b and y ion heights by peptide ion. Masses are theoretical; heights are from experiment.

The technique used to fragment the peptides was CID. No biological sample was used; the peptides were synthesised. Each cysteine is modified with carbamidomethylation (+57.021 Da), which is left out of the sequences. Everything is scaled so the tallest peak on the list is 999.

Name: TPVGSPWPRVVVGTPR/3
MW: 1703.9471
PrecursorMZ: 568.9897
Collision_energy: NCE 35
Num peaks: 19
199.108 40 b2
298.176 70 b3
355.198 20 b4
430.241 30 y4
442.230 60 b5
489.761 30 b9(2+)
490.804 90 y9(2+)
529.309 110 y5
539.282 20 b6
583.843 30 y10(2+)
588.830 20 b11(2+)
632.370 250 y11(2+)
638.364 20 b12(2+)
666.875 20 b13(2+)
675.886 160 y12(2+)
704.396 999 y13(2+)
727.446 20 y7
753.931 729 y14(2+)
802.457 70 y15(2+)

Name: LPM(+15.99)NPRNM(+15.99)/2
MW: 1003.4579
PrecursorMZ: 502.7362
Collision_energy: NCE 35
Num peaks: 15
166.053 40 y1
211.144 40 b2
280.096 27 y2
363.192 13 b6(2+)
397.668 107 y6(2+)
420.213 67 b7(2+)
436.197 27 y3
446.194 999 y7(2+)
472.222 107 b4
533.250 200 y4
647.293 120 y5
725.376 27 b6
794.328 146 y6
839.419 67 b7
891.381 13 y7

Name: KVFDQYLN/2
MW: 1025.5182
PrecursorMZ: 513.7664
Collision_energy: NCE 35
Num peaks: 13
228.171 30 b2
246.145 80 y2
375.239 110 b3
391.198 20 b6(2+)
409.208 200 y3
447.740 120 b7(2+)
490.266 100 b4
537.267 40 y4
618.325 160 b5
652.294 90 y5
781.388 200 b6
799.362 40 y6
894.472 999 b7

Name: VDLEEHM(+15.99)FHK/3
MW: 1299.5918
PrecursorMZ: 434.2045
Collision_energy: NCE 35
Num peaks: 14
215.103 200 b2
216.124 20 y3(2+)
328.187 20 b3
358.171 30 y5(2+)
362.169 10 b6(2+)
422.692 110 y6(2+)
457.229 10 b4
487.213 90 y7(2+)
509.221 10 b8(2+)
543.755 959 y8(2+)
577.750 30 b9(2+)
578.276 20 y4
586.272 40 b5
601.269 999 y9(2+)

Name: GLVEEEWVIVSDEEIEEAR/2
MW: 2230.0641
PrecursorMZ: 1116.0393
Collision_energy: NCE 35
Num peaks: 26
375.199 40 y3
504.241 120 y4
528.266 20 b5
617.325 70 y5
657.309 40 b6
746.368 70 y6
843.388 120 b7
875.411 90 y7
942.457 320 b8
981.452 10 y16(2+)
990.437 320 y8
1055.541 350 b9
1077.469 999 y9
1154.609 300 b10
1176.538 609 y10
1241.641 130 b11
1289.622 589 y11
1356.668 20 b12
1388.690 190 y12
1485.711 30 b13
1574.770 70 y13
1614.753 30 b14
1703.812 20 y14
1727.837 60 b15
1856.880 30 b16
1985.923 10 b17

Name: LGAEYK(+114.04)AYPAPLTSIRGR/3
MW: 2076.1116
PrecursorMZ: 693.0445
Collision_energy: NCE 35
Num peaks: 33
242.150 20 b3
294.682 10 y5(2+)
345.206 10 y6(2+)
371.193 50 b4
388.242 10 y3
424.219 10 b7(2+)
450.275 120 y8(2+)
485.793 40 y9(2+)
501.326 20 y4
534.256 609 b5
554.277 10 b9(2+)
588.358 50 y5
589.796 10 b10(2+)
615.851 460 y11(2+)
638.322 20 b11(2+)
651.370 999 y12(2+)
745.388 20 b13(2+)
772.439 779 y13(2+)
776.394 180 b6
788.904 20 b14(2+)
802.489 20 y7
845.446 20 b15(2+)
847.431 120 b7
853.970 450 y14(2+)
899.542 40 y8
918.492 120 y15(2+)
923.497 20 b16(2+)
952.007 30 b17(2+)
954.010 70 y16(2+)
982.521 70 y17(2+)
1010.494 110 b8
1107.547 10 b9
1178.584 20 b10

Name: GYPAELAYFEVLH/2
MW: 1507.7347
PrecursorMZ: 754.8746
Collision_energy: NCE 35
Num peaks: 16
368.229 30 y3
497.272 50 y4
518.225 30 b5
631.309 90 b6
644.832 999 y11(2+)
702.346 100 b7
726.364 40 y12(2+)
807.404 110 y6
865.409 50 b8
878.441 110 y7
991.525 60 y8
1012.477 40 b9
1120.567 30 y9
1141.520 30 b10
1191.604 10 y10
1288.657 20 y11

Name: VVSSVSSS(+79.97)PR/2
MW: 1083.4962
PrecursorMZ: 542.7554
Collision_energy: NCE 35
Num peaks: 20
175.119 20 y1
199.144 200 b2
272.172 160 y2
286.176 70 b3
356.655 20 y6(2+)
373.208 80 b4
439.170 120 y3
443.687 250 y8(2+)
472.277 330 b5
493.221 699 y9(2+)
526.202 240 y4
559.309 40 b6
613.234 999 y5
646.341 30 b7
712.303 160 y6
799.335 130 y7
813.339 30 b8
886.367 999 y8
910.392 20 b9
985.435 20 y9

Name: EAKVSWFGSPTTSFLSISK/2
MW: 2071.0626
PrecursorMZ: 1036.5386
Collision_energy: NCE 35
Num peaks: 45
329.182 23 b3
347.229 23 y3
428.250 93 b4
434.261 93 y4
515.282 46 b5
545.272 46 b10(2+)
547.345 93 y5
584.316 46 y11(2+)
595.796 23 b11(2+)
612.827 46 y12(2+)
646.320 697 b12(2+)
686.361 46 y13(2+)
689.836 46 b13(2+)
694.413 70 y6
701.362 93 b6
763.370 46 b14(2+)
779.401 46 y14(2+)
781.445 93 y7
819.912 93 b15(2+)
822.917 23 y15(2+)
848.430 232 b7
863.428 93 b16(2+)
872.451 139 y16(2+)
882.493 46 y8
905.452 139 b8
936.499 256 y17(2+)
963.486 116 b18(2+)
972.017 999 y18(2+)
983.541 186 y9
992.484 302 b9
1080.594 418 y10
1089.536 46 b10
1167.626 209 y11
1190.584 46 b11
1224.647 558 y12
1291.632 70 b12
1371.715 441 y13
1378.664 70 b13
1525.732 139 b14
1557.795 163 y14
1638.816 209 b15
1644.827 232 y15
1725.848 46 b16
1743.895 70 y16
1838.932 23 b17